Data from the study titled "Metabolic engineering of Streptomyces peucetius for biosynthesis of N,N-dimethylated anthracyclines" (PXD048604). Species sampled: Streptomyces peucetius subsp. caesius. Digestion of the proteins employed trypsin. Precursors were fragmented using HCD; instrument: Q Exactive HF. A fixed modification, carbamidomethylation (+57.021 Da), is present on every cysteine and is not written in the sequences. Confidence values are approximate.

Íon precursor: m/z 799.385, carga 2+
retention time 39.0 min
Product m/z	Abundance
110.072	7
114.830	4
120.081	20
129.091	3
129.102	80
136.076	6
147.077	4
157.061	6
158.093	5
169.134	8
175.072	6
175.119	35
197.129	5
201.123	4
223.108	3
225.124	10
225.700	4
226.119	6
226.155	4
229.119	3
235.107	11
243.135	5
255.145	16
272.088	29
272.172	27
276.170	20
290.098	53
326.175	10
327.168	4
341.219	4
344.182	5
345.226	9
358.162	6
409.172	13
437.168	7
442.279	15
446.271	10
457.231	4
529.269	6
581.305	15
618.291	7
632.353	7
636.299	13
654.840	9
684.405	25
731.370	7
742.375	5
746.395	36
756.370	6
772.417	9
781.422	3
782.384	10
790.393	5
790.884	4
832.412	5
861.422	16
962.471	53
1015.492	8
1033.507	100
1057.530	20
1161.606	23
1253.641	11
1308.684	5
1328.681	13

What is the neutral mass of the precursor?
1596.755 Da = 2 × (m/z − 1.00728).

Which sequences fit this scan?
SSDFKATDNWTGLR [very strong, 99%]

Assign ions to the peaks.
[(1033.507, "y9+"), (290.098, "b3+"), (962.471, "y8+"), (746.395, "y6+"), (175.119, "y1+"), (272.088, "b3-H2O+"), (1161.606, "y10+"), (120.081, "imm. F"), (276.170, "internal FK"), (861.422, "y7+"), (581.305, "y10++"), (636.299, "b6+"), (409.172, "a4+"), (446.271, "y4+"), (654.840, "y11++"), (345.226, "y3+"), (1015.492, "y9-H2O+"), (437.168, "b4+"), (632.353, "y5+"), (618.291, "b6-H2O+"), (175.072, "b2+"), (157.061, "b2-H2O+"), (158.093, "y1-NH3+"), (147.077, "a2+")]